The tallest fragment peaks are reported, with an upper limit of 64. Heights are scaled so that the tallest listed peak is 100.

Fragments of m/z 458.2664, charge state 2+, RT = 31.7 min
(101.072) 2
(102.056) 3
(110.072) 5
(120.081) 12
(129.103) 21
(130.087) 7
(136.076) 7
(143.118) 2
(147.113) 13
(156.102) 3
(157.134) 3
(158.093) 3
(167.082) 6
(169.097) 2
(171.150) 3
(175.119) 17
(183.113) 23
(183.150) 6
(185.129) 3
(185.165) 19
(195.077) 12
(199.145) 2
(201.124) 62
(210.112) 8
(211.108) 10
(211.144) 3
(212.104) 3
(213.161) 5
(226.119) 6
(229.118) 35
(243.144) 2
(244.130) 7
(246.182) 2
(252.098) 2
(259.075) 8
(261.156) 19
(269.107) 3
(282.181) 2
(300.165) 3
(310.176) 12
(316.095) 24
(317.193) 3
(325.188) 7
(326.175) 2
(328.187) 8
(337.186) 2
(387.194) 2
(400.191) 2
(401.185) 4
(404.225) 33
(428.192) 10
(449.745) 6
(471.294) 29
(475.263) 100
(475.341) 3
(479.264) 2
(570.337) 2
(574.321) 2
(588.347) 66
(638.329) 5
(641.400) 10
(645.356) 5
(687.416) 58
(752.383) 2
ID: EVVIASAAR
Probability correct: 0.99
Mods: none
Elemental formula: C39H70N12O13
Mass error: -0.3 ppm
Intensity explained: 60%
Protein match: Acetyl-CoA acetyltransferase (thlA, Q18AR0)
Protein positions: 3-11
Taxon: Clostridioides difficile
Residues the ladder does not order: E1-V2
Ions assigned:
m/z 102.056: a1+
m/z 157.134: internal-IA-CO
m/z 158.093: y1-NH3+
m/z 171.150: internal-VV-CO
m/z 175.119: y1+
m/z 185.129: internal-IA
m/z 185.165: internal-VI-CO
m/z 199.145: internal-VV
m/z 201.124: a2+
m/z 211.108: b2-H2O+
m/z 213.161: internal-VI
m/z 229.118: b2+
m/z 300.165: y3-NH3+
m/z 310.176: b3-H2O+
m/z 317.193: y3+
m/z 328.187: b3+
m/z 404.225: y4+
m/z 475.263: y5+
m/z 570.337: y6-H2O+
m/z 588.347: y6+
m/z 687.416: y7+

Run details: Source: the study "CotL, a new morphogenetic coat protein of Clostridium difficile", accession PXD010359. The analysed material came from Clostridioides difficile 630. The digest was prepared with trypsin. Fragmentation by HCD; spectra measured on Q Exactive HF.